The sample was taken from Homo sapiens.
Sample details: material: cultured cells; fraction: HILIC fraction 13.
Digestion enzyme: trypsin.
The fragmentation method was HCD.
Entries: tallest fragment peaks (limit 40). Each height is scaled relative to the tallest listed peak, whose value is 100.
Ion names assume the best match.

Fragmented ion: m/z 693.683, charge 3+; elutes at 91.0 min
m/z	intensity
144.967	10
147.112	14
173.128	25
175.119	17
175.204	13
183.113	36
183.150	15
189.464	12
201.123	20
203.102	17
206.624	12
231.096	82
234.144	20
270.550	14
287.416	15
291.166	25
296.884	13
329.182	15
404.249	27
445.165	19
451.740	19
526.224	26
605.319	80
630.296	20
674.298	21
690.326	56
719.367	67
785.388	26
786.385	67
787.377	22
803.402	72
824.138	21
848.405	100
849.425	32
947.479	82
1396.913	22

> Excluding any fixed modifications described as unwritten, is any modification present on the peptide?
Yes, it has carbamylation on the N-terminus.

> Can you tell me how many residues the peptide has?
Its length is 20 residues.

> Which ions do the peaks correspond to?
147.112 = y1 +K, 234.144 = y2 +S, 291.166 = y3 +G, 404.249 = y4 +L, 605.319 = y7 +GGS, 719.367 = y8 +N, 848.405 = y9 +E, 947.479 = y10 +V, 690.326 = b6, 803.402 = b7 +L, 451.740 = b8++ +V, 526.224 = b5-NH3, 785.388 = b7-H2O, 786.385 = b7-NH3, 173.128 = internal VT-CO, 183.113 = internal VT-H2O, 201.123 = internal VT, 203.102 = internal TE-CO, 231.096 = internal TE

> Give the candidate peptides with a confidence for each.
(carb)-QKGADFLVTEVENGGSLGSK
Reliability: confident, 99%